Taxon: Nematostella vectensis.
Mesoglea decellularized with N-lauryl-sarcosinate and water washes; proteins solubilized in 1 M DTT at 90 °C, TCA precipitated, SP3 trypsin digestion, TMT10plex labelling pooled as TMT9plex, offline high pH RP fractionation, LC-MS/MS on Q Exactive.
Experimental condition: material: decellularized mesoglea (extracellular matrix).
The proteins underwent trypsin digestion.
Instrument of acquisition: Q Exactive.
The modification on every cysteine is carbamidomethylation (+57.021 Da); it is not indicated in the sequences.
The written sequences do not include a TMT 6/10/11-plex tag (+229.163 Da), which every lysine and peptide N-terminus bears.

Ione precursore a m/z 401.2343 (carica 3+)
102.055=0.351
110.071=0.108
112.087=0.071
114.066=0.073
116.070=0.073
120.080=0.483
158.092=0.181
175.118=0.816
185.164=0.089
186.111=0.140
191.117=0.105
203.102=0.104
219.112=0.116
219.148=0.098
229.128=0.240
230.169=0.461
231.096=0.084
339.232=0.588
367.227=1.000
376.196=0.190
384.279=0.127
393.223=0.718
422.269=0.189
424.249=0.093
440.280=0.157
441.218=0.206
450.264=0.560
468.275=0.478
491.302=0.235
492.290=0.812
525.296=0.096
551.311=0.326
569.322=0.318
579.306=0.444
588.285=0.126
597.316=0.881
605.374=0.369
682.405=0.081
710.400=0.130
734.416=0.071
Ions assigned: 175.12 -> y1 +R, 393.22 -> y3 +FA, 492.29 -> y4 +V, 605.37 -> y5 +I, 734.42 -> y6 +E, 367.23 -> b1 +H, 468.28 -> b2 +T, 597.32 -> b3 +E, 710.40 -> b4 +I, 158.09 -> y1-NH3, 229.13 -> y2-NH3, 376.20 -> y3-NH3, 450.26 -> b2-H2O, 579.31 -> b3-H2O, 339.23 -> a1, 440.28 -> a2, 569.32 -> a3, 682.41 -> a4, 191.12 -> int. FA-CO, 203.10 -> int. TE-CO, 219.11 -> int. FA, 231.10 -> int. TE, 102.06 -> E immonium, 110.07 -> H immonium, 112.09 -> R-NH3 immonium, 120.08 -> F immonium, 230.17 -> cleaved tag
Proposed peptide: HTEIVFAR - near certain
Chemical formula: C52[13C]4H89N14[15N]O14
Theoretical neutral mass: 1200.6818 Da
Matched intensity: 84%
Bonds covered: 6 of 7
Protein: Sodium/potassium-transporting ATPase subunit alpha (NEMVEDRAFT_v1g186331, A7S6M1)
Position in protein: 729-736
Neutral mass: 1200.681 Da
Specificity: one end was not made by the enzyme